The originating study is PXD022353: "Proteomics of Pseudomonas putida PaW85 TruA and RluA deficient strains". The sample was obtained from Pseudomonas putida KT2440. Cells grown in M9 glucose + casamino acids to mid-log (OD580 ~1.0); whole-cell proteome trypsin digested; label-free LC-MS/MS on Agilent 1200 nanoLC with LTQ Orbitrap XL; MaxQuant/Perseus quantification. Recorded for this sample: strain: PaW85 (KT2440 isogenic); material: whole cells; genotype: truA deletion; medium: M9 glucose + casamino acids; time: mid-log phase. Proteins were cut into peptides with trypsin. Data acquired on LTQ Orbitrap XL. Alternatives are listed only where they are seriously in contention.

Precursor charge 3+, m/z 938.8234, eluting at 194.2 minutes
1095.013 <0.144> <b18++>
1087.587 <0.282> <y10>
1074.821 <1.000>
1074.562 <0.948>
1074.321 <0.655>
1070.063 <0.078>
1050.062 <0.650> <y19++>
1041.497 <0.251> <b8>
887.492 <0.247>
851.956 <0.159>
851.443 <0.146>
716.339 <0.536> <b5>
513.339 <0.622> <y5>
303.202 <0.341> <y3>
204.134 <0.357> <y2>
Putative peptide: KNYFYPDLPKGYQISQMDLPIVGK
Certainty: probable
Molecular formula: C132H200N30O36S; Intensity explained: 50%; Backbone bonds with an ion: 7 of 23; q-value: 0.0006; Protein's organism: Pseudomonas putida; Residues the ladder does not order: K1-Y5, P6-L8, P9-I14, S15-D18, P20-I21, G23-K24